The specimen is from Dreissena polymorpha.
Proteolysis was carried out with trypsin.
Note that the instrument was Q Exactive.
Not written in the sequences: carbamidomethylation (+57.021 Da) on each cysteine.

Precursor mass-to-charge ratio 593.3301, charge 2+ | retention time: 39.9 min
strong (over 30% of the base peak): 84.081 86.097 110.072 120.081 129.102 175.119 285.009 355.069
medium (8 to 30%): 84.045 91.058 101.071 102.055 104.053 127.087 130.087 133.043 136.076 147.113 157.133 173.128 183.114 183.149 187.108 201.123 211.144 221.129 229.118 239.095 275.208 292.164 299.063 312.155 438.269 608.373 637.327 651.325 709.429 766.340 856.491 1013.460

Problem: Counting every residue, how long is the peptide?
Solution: It has 10 residues.

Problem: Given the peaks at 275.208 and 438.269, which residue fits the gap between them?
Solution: That is a gap of 163.061, so it matches tyrosine (Y) (residue mass 163.063).

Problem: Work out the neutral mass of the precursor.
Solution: Mass (neutral) 1184.646 Da, computed as (m/z − 1.00728) × 2.

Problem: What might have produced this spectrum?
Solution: {"LDTFTAVYKK": 0.99}

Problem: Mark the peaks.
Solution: 147.113 = y(1) +K; 275.208 = y(2) +K; 438.269 = y(3) +Y; 608.373 = y(5) +AV; 709.429 = y(6) +T; 856.491 = y(7) +F; 229.118 = b(2) +LD; 129.102 = y(1)-18; 130.087 = y(1)-17; 312.155 = b(3)-18; 201.123 = a(2); 84.081 = imm(K-17); 86.097 = imm(L/I); 120.081 = imm(F); 136.076 = imm(Y)

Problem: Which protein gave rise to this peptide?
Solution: 40S ribosomal protein S7 (DPMN_084510, A0A9D3YB52), residues 169 to 178.

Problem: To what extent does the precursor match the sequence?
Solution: The calculated m/z equals 593.3293; accordingly, the error equals +1.3 ppm.